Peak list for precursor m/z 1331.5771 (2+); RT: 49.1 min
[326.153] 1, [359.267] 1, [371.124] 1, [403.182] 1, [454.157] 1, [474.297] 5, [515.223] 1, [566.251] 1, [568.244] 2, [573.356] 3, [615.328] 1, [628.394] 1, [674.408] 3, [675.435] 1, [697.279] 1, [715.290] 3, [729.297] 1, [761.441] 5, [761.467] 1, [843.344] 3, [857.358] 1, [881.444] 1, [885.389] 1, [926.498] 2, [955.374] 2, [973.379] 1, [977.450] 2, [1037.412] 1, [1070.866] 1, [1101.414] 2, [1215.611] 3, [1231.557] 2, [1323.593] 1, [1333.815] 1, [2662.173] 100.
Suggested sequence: NSGPTEEQEEC(+57.02)SVGAYYSTVDVIK
Chance of being right: 0.90
Calculated monoisotopic mass: 2661.1752 Da
Error: -13.4 ppm
Share of listed intensity explained: 82%
Cleavages seen: 9 of 23
Identified fragments: y3 at 359.27, int(STVD) at 403.18, y4 at 474.30, b6-H2O at 568.24, y5 at 573.36, y6 at 674.41, b7-H2O at 697.28, b7 at 715.29, y7 at 761.44, b8 at 843.34, b9-NH3 at 955.37, b10 at 1101.41, y11 at 1215.61, precursor at 2662.17

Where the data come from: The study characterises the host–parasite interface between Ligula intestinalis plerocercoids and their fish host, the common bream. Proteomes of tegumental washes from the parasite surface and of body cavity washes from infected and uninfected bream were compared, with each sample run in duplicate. Sample conditions: extract: PBS wash with protease inhibitors. Protease for the digest: trypsin. For these measurements the instrument was timsTOF Pro.